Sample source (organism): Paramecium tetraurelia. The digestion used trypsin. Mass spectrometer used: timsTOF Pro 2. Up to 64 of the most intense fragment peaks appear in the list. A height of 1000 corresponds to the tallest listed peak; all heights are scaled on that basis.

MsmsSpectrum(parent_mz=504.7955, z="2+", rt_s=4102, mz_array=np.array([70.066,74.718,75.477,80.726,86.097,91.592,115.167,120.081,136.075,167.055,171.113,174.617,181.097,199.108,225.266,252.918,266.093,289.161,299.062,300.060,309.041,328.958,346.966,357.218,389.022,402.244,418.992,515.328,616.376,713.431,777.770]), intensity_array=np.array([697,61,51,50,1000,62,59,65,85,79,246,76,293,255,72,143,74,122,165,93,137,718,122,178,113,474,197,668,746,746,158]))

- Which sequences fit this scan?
  #1 (-17.03)-QALPTIINR [0.99]

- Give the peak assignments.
  70.066	immonium P
86.097	immonium L/I
171.113	internal PT-CO
181.097	internal PT-H2O
199.108	internal PT
289.161	y2
357.218	y6 2+
402.244	y3
515.328	y4
616.376	y5
713.431	y6

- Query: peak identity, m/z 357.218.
  m/z 357.218 represents y6 2+, namely the last 6 residues (PTIINR), charge 2+.

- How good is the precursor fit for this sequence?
  Taking 504.7955 as the calculated m/z, the error equals +0.1 ppm.